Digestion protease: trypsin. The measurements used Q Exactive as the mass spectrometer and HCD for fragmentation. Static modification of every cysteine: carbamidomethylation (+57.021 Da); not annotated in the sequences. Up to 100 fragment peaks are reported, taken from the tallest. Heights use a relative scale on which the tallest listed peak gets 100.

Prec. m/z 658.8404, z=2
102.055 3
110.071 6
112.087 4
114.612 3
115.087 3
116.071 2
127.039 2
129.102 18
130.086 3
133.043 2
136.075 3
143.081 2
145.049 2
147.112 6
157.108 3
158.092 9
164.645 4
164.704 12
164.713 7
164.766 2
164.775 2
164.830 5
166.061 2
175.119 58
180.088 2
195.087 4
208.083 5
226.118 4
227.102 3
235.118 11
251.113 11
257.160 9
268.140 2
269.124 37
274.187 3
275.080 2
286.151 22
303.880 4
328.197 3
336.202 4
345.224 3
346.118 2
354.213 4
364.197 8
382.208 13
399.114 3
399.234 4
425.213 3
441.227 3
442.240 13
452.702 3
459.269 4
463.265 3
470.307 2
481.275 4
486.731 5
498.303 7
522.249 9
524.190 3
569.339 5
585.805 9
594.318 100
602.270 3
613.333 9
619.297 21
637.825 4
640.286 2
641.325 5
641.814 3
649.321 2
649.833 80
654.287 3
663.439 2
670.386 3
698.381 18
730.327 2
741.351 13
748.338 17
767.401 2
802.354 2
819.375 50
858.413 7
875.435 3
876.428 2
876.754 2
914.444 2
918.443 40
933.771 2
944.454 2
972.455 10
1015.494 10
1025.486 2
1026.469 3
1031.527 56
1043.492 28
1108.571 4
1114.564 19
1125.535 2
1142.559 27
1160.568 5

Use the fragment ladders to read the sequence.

A neutral mass of 1315.666 Da follows from the precursor at m/z 658.8404 with charge 2+.

Reading from the C-terminal end, the y series starts at water plus a proton (19.018):
y1 175.119: +156.101 = R
y2 274.187: +99.068 = V
y3 345.224: +71.037 = A
y4 459.269: +114.045 = N
y5 619.297: +160.028 = C(+57.02)
y6 748.338: +129.041 = E
y7 819.375: +71.037 = A
y8 918.443: +99.068 = V
y9 1031.527: +113.084 = L/I
MH+ minus the last y ion: 285.15 = a mass that would fit E + R, or V + W

We read the b series from the N-terminus, starting from a proton (1.007):
b2 286.151: +285.144 = a mass that would fit E + R, or V + W
b3 399.234: +113.083 = L/I
b4 498.303: +99.069 = V
b5 569.339: +71.036 = A
b6 698.381: +129.042 = E
b7 858.413: +160.032 = C(+57.02)
b8 972.455: +114.042 = N
b9 1043.492: +71.037 = A
b10 1142.559: +99.067 = V
Beyond the last b ion, up to the whole peptide (MH+, less water): 156.10 = R

Sequence with mass gaps: (285.144 Da)LVAECNAVR. Read L as L or I.

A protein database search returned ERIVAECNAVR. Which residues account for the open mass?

- ER: calculated 285.144, observed 285.144
Total: 1315.667 Da calculated, 1315.666 Da from the precursor.

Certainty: very high
Peaks accounted for: 175.119 y1+ +R, 274.187 y2+ +V, 345.224 y3+ +A, 459.269 y4+ +N, 619.297 y5+ +C, 748.338 y6+ +E, 819.375 y7+ +A, 918.443 y8+ +V, 1031.527 y9+ +I, 594.318 y10++ +R, 286.151 b2+ +ER, 399.234 b3+ +I, 498.303 b4+ +V, 569.339 b5+ +A, 698.381 b6+ +E, 858.413 b7+ +C, 972.455 b8+ +N, 486.731 b8++, 1043.492 b9+ +A, 522.249 b9++, 1142.559 b10+ +V, 157.108 y1-H2O+, 158.092 y1-NH3+, 257.160 y2-NH3+, 328.197 y3-NH3+, 442.240 y4-NH3+, 602.270 y5-NH3+, 730.327 y6-H2O+, 802.354 y7-NH3+, 585.805 y10-NH3++, 268.140 b2-H2O+, 269.124 b2-NH3+, 382.208 b3-NH3+, 481.275 b4-NH3+, 1025.486 b9-H2O+, 1026.469 b9-NH3+, 1125.535 b10-NH3+, 102.055 a1+, 470.307 a4+, 670.386 a6+, 944.454 a8+, 1015.494 a9+, 1114.564 a10+, 649.833 p-H2O++, 275.080 CN internal, 346.118 CNA internal, 112.087 R-NH3 immonium, 133.043 C(cam) immonium